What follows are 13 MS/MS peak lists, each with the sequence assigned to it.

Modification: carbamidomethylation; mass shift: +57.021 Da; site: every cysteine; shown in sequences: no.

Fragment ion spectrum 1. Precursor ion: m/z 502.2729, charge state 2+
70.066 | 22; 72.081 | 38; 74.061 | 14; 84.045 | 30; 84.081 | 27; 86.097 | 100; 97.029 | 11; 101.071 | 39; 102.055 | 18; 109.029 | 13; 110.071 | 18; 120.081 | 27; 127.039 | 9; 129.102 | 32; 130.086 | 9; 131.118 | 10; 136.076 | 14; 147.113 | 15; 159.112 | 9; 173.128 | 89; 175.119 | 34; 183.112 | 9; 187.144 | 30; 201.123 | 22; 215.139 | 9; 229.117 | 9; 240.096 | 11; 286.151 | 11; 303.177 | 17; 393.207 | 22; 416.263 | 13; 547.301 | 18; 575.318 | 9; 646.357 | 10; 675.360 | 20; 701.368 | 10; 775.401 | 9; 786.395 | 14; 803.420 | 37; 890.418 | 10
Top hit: TVQQMIQR
Confidence: 0.99
Peak identities:
72.081 immonium V
74.061 a1
84.045 immonium Q-NH3
86.097 immonium L/I
101.071 immonium Q
173.128 a2
175.119 y1
183.112 b2-H2O
201.123 b2
286.151 y2-NH3
303.177 y2
416.263 y3
547.301 y4
675.360 y5
701.368 b6
786.395 y6-NH3
803.420 y6

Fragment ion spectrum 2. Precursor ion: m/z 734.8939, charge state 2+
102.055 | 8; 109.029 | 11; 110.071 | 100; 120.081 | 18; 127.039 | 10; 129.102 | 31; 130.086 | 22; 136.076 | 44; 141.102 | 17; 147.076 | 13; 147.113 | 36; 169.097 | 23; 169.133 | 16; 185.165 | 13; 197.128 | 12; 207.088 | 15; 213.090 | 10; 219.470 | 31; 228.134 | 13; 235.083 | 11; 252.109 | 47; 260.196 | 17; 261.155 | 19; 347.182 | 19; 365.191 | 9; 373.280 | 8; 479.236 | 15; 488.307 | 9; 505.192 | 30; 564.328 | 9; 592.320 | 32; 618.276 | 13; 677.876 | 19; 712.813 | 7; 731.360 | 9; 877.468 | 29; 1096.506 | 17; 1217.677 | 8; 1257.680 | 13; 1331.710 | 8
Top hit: HNLNLPYEDLLK
Confidence: 0.99
Peak identities:
102.055 immonium E
110.071 immonium H
129.102 y1-H2O
130.086 y1-NH3
136.076 immonium Y
147.113 y1
228.134 internal NL
235.083 b2-NH3
252.109 b2
260.196 y2
347.182 b3-H2O
365.191 b3
373.280 y3
479.236 b4
488.307 y4
505.192 internal PYED
564.328 a5
592.320 b5
618.276 internal PYEDL
731.360 internal PYEDLL
877.468 y7
1096.506 b9
1217.677 y10
1331.710 y11

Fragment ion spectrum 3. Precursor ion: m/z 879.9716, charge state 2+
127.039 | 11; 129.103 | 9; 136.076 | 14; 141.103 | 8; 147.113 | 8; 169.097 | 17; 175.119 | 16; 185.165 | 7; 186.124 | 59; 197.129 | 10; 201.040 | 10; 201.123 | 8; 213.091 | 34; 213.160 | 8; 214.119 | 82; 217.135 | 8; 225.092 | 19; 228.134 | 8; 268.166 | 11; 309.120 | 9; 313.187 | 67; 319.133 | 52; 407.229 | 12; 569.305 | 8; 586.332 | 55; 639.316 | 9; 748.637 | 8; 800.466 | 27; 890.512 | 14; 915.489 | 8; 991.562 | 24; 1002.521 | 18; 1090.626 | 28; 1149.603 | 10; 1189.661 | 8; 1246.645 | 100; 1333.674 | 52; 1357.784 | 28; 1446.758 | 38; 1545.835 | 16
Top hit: NVVLSPFSDTIPNLSR
Confidence: 0.99
Peak identities:
175.119 y1
185.165 internal VL-CO
186.124 a2
201.123 internal LS
213.160 internal VL
214.119 b2
228.134 internal NL
313.187 b3
569.305 y5-NH3
586.332 y5
800.466 y7
915.489 y8
1002.521 y9
1149.603 y10
1246.645 y11
1333.674 y12
1446.758 y13
1545.835 y14

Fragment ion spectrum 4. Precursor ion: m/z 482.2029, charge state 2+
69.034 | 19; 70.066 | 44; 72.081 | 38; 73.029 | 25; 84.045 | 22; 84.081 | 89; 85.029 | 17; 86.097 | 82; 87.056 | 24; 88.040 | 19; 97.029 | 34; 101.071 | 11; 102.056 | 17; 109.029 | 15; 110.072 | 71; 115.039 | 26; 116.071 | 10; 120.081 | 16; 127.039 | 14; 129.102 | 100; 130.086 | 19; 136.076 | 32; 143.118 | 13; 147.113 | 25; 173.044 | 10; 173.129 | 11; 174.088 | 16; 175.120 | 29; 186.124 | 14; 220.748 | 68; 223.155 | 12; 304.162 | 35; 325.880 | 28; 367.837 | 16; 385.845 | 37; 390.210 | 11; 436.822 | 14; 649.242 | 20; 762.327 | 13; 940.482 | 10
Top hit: NSLDDDER
Confidence: 0.98
Peak identities:
84.045 immonium E-H2O
86.097 immonium L/I
87.056 a1
88.040 immonium D
102.056 immonium E
174.088 a2
175.120 y1
304.162 y2
649.242 y5
762.327 y6

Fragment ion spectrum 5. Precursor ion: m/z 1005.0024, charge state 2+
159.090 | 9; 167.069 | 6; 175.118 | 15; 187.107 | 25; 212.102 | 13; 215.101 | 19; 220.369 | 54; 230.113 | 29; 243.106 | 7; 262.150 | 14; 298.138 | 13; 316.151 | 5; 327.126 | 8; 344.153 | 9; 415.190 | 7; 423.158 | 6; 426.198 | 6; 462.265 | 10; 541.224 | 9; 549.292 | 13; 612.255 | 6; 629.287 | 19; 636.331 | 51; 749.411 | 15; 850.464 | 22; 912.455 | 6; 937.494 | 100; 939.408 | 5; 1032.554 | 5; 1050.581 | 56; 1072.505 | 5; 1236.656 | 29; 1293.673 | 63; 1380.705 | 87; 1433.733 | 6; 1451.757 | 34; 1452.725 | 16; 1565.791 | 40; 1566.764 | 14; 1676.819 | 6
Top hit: DVTQNASGWISTISSTVSR
Confidence: 0.99
Peak identities:
159.090 immonium W
175.118 y1
187.107 a2
212.102 internal TQ-H2O
215.101 b2
230.113 internal TQ
243.106 internal QN
262.150 y2
298.138 b3-H2O
316.151 b3
344.153 internal TQN
415.190 internal TQNA
426.198 b4-H2O
462.265 y4
541.224 b5-NH3
549.292 y5
612.255 b6-NH3
629.287 b6
636.331 y6
749.411 y7
850.464 y8
937.494 y9
1032.554 y10-H2O
1050.581 y10
1072.505 b10
1236.656 y11
1293.673 y12
1380.705 y13
1433.733 y14-H2O
1451.757 y14
1565.791 y15
1676.819 y16-NH3

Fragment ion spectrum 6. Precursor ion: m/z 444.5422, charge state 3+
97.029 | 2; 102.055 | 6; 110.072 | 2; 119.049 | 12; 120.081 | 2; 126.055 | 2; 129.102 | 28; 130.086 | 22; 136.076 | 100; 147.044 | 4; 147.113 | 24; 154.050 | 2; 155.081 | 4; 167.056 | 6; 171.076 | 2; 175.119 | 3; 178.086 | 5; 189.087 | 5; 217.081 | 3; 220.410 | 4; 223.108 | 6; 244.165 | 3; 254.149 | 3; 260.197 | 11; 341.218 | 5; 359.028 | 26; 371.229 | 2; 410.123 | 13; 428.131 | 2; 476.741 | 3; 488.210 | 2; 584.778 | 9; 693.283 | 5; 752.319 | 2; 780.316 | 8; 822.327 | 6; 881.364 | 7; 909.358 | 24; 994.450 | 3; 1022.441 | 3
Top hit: YSEDRYEEIK
Confidence: 0.90
Peak identities:
102.055 immonium E
129.102 y1-H2O
130.086 y1-NH3
136.076 immonium Y
147.113 y1
189.087 internal SE-CO
217.081 internal SE
223.108 a2
260.197 y2
371.229 y3-H2O
476.741 y7^2
488.210 internal SEDR
584.778 y9^2

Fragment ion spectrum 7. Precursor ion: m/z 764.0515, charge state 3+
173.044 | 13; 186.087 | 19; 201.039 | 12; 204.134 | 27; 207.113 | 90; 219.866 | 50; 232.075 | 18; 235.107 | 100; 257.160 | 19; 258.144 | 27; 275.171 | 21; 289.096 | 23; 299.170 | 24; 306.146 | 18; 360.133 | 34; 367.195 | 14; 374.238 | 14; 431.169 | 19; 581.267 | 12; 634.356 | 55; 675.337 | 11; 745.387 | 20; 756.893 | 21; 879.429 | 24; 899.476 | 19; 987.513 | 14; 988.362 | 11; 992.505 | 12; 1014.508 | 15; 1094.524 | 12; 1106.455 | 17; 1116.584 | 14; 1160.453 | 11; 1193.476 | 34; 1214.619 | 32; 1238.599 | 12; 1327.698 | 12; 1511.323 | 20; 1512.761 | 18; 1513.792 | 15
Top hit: YAACQAIGQISLDHQPYVQK
Confidence: 0.99
Peak identities:
186.087 internal GQ
207.113 a2
232.075 internal AC
235.107 b2
257.160 y2-H2O
258.144 y2-NH3
275.171 y2
289.096 internal CQ
299.170 internal IGQ
306.146 b3
360.133 internal ACQ
374.238 y3
431.169 internal AACQ
634.356 y5
745.387 y6-NH3
756.893 y13^2
899.476 y7
1014.508 y8
1214.619 y10
1327.698 y11
1512.761 y13

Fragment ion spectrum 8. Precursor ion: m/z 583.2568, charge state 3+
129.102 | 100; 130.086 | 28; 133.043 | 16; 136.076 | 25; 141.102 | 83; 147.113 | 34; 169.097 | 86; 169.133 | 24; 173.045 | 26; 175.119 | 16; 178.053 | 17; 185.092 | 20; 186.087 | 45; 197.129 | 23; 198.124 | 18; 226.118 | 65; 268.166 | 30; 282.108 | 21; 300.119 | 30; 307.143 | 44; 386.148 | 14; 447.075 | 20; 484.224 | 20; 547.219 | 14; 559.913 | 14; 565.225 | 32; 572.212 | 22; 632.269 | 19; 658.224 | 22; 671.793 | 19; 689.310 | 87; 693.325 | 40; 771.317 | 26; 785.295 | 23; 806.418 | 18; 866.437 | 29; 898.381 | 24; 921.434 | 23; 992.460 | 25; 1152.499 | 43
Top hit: APSDPQCADIKEECK
Confidence: 0.99
Peak identities:
129.102 y1-H2O
130.086 y1-NH3
133.043 immonium C(cam)
141.102 a2
147.113 y1
169.097 b2
185.092 internal PS
198.124 internal PQ-CO
226.118 internal PQ
282.108 internal PSD-H2O
300.119 internal PSD
307.143 y2
386.148 internal PQC
547.219 y4-H2O
565.225 y4
572.212 internal PQCAD
632.269 y10-NH3^2
689.310 y11^2
693.325 y5
921.434 y7
1152.499 y9

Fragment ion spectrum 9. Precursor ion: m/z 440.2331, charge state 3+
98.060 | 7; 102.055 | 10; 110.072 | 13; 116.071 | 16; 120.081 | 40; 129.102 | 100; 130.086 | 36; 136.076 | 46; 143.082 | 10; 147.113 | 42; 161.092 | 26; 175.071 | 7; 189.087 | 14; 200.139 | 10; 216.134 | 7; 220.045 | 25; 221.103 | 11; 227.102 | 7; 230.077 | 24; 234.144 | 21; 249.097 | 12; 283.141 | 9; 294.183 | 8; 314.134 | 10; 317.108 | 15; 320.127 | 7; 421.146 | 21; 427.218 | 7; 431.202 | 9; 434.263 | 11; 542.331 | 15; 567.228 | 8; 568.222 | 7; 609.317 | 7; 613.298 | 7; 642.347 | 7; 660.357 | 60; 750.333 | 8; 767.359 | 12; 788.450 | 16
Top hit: TSDNIKPESLSK
Confidence: 0.99
Peak identities:
102.055 immonium E
129.102 y1-H2O
130.086 y1-NH3
147.113 y1
161.092 a2
189.087 b2
216.134 y2-H2O
234.144 y2
314.134 internal PES
317.108 internal SDN
427.218 internal PESL
434.263 y4
609.317 y11^2
642.347 y6-H2O
660.357 y6
788.450 y7

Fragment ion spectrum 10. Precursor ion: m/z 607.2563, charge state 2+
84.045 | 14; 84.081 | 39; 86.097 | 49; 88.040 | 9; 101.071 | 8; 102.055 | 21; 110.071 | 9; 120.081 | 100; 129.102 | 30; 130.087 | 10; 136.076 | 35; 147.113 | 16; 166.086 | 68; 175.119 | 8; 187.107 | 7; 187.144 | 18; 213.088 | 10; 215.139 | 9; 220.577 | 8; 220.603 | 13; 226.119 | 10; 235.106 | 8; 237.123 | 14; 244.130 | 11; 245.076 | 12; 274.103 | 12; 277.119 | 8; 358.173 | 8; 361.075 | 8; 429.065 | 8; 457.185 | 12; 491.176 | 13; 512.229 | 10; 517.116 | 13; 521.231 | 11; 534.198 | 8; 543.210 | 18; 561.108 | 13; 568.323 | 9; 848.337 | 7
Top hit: DKNPDYDEAF
Confidence: 0.98
Peak identities:
84.045 immonium E-H2O
84.081 immonium K-NH3
88.040 a1
102.055 immonium E
120.081 immonium F
136.076 immonium Y
166.086 y1
226.119 b2-H2O
237.123 y2
244.130 b2
277.119 b5-NH3^2
358.173 b3
491.176 internal PDYD
848.337 b7

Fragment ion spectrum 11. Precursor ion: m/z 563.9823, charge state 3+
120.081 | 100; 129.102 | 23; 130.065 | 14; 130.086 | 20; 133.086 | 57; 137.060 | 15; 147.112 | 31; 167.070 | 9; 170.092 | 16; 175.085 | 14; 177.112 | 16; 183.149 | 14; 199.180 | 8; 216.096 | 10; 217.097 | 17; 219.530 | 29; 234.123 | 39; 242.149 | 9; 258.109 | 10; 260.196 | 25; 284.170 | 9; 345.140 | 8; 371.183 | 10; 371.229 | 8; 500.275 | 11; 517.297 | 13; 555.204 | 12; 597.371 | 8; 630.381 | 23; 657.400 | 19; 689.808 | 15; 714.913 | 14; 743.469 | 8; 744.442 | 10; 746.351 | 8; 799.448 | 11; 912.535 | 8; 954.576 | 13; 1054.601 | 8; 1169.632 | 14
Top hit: NFDLRPGFIIQELK
Confidence: 0.99
Peak identities:
120.081 immonium F
129.102 y1-H2O
130.086 y1-NH3
147.112 y1
234.123 a2
242.149 internal IQ
258.109 internal QE
260.196 y2
371.229 y3-H2O
500.275 y4-NH3
517.297 y4
630.381 y5
657.400 y11^2
714.913 y12^2
743.469 y6

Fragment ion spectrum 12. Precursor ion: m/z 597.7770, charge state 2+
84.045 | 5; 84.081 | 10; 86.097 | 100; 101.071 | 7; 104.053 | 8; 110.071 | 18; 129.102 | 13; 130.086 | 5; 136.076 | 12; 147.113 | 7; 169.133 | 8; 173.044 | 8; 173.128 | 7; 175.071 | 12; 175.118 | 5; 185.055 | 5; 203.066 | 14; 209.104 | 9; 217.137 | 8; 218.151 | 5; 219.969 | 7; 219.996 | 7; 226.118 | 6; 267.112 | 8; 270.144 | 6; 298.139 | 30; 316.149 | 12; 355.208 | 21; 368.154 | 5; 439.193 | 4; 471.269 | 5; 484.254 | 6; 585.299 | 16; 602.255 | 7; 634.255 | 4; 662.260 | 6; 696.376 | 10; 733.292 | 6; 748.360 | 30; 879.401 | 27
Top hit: DSIMYTEHAK
Confidence: 0.99
Peak identities:
84.045 immonium E-H2O
84.081 immonium K-NH3
86.097 immonium L/I
104.053 immonium M
110.071 immonium H
129.102 y1-H2O
130.086 y1-NH3
136.076 immonium Y
147.113 y1
175.071 a2
185.055 b2-H2O
203.066 b2
209.104 internal HA
218.151 y2
298.139 b3-H2O
316.149 b3
355.208 y3
368.154 internal TEH
439.193 internal TEHA
484.254 y4
585.299 y5
748.360 y6
879.401 y7

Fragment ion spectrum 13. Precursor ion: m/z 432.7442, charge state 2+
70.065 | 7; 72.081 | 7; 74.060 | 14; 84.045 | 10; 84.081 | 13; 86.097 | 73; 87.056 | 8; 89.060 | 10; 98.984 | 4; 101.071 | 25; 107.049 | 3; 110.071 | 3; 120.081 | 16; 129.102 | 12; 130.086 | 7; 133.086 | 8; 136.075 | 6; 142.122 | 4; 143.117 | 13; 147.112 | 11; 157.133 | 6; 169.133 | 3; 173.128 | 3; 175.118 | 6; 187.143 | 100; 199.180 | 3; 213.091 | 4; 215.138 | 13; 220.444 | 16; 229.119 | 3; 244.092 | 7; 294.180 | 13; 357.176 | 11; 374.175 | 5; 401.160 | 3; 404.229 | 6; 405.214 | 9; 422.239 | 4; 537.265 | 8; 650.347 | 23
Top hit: TLLDQFK
Confidence: 0.99
Peak identities:
74.060 a1
84.045 immonium Q-NH3
84.081 immonium K-NH3
86.097 immonium L/I
101.071 immonium Q
120.081 immonium F
129.102 y1-H2O
130.086 y1-NH3
147.112 y1
187.143 a2
215.138 b2
229.119 internal LD
244.092 internal DQ
294.180 y2
357.176 internal LDQ
404.229 y3-H2O
405.214 y3-NH3
422.239 y3
537.265 y4
650.347 y5

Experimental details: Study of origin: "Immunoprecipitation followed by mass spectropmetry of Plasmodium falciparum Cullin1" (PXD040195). The sample was taken from Plasmodium falciparum 3D7. Sample details: material: parasite lysate (asexual erythrocytic stages); genotype: GFP-expressing control; treatment: GFP-Trap immunoprecipitation; time: asynchronous culture; medium: RPMI 1640-albumax with human erythrocytes; extract: GFP-Trap eluate, in-gel tryptic digest. The proteins had been digested by trypsin. Precursors were fragmented using HCD; instrument: Q Exactive HF.